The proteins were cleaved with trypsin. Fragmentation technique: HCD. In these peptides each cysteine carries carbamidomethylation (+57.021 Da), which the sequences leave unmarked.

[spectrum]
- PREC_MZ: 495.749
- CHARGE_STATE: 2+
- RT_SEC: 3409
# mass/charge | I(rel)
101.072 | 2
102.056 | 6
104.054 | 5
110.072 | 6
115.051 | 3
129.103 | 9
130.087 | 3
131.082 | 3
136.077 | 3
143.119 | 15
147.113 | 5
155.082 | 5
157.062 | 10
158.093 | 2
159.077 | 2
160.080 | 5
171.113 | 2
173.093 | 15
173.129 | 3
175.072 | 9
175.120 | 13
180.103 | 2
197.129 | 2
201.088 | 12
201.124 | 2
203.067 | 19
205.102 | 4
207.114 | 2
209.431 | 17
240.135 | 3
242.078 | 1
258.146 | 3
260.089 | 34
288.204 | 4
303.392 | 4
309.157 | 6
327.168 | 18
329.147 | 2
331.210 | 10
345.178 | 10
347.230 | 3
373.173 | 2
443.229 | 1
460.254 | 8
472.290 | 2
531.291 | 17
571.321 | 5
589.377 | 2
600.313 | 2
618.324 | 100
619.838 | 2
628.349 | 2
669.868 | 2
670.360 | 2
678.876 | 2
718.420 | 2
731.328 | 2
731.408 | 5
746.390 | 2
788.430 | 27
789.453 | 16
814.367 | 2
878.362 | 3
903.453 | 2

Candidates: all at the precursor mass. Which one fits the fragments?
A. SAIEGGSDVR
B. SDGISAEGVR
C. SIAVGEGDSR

Choice B, SDGISAEGVR. The matched b and y ions number 3 for A, 11 for B and 3 for C.

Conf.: 0.99
What each peak is:
  102.06 imm E
  131.08 int(SA-CO)
  143.12 int(GI-CO)
  158.09 y1-NH3+
  159.08 int(SA)
  171.11 int(GI)
  173.09 int(AE-CO)
  173.13 int(IS-CO)
  175.07 a2+
  175.12 y1+
  201.09 int(AE)
  201.12 int(IS)
  203.07 b2+
  240.14 int(GIS-H2O)
  242.08 b3-H2O+
  258.15 int(GIS)
  260.09 b3+
  331.21 y3+
  345.18 a4+
  373.17 b4+
  443.23 y4-NH3+
  460.25 y4+
  531.29 y5+
  600.31 y6-H2O+
  618.32 y6+
  731.41 y7+
  788.43 y8+
  903.45 y9+